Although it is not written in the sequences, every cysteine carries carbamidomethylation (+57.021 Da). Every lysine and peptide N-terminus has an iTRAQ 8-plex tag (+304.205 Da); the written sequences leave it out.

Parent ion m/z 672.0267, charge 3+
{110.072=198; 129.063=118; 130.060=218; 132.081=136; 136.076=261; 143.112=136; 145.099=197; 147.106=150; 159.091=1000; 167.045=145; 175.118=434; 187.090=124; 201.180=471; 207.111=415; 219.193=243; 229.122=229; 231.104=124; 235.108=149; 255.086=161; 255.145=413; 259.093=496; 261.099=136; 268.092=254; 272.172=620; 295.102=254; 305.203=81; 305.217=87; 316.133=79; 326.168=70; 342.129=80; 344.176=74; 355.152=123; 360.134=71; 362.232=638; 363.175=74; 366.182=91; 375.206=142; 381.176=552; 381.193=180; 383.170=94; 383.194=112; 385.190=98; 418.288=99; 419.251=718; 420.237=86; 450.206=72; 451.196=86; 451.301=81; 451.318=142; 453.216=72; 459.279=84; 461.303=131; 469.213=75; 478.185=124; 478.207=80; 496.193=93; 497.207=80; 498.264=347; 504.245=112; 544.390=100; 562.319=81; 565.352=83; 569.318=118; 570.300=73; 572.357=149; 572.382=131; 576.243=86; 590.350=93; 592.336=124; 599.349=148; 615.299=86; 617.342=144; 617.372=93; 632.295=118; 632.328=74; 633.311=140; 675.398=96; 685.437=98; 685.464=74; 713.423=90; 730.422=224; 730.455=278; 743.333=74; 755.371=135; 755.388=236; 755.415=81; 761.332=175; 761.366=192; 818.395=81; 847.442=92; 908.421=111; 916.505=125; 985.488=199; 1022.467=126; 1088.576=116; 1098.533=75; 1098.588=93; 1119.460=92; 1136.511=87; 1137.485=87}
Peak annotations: 159.09 is imm(W), 175.12 is y1, 255.15 is y2-NH3, 272.17 is y2, 419.25 is b1, 498.26 is y4, 599.35 is b3-H2O, 713.42 is b4-NH3, 755.39 is y6, 916.51 is b5, 985.49 is y8
Proposed peptide: NPTLWLTEWAPEPR (90%); NPTIWLTEWAPEPR (5%)
The sequence fits with Ile and with Leu.
Molecular formula: C87[13C]7H140N23[15N]O25; Calculated monoisotopic mass: 2013.0627 Da; Share of listed intensity explained: 25%; Backbone bonds with an ion: 7 of 13; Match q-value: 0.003; Order not shown by the fragments: P2-W5, T7-E8, W9-A10, P11-E12

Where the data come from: Source organism: Arachis hypogaea. Digestion: trypsin. Spectra from TripleTOF 5600.